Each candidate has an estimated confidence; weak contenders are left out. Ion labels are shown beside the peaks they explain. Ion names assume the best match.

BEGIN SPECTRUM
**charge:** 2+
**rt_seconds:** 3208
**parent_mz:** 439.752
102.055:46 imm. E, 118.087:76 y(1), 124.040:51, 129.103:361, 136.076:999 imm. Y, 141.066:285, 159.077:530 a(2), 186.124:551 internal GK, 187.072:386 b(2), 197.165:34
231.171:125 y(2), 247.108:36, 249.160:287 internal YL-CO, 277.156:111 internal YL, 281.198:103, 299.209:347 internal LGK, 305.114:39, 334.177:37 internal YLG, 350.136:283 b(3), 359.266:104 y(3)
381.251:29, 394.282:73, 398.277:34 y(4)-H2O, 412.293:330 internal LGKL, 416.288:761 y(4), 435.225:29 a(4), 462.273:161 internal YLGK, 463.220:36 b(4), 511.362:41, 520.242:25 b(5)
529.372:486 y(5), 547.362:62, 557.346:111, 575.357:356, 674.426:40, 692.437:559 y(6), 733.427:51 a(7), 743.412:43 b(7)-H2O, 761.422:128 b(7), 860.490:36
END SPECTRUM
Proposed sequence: GEYLGKLV
Reliability: secure
Chemical formula: C41H67N9O12
Calculated monoisotopic mass: 877.4909 Da
Backbone bonds with an ion: 6 of 7
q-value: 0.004
Protein: S-adenosylmethionine-dependent nucleotide dehydratase RSAD2 (RSAD2, Q8WXG1)
Location: 133-140

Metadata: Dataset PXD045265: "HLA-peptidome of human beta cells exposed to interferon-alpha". Biological source: Homo sapiens. Sample conditions: strain: ECN90 beta-cell line; material: pancreatic beta cells; treatment: interferon-alpha; fraction: even HPLC fractions pool. No protease was used to prepare these peptides. Instrument | Q Exactive HF.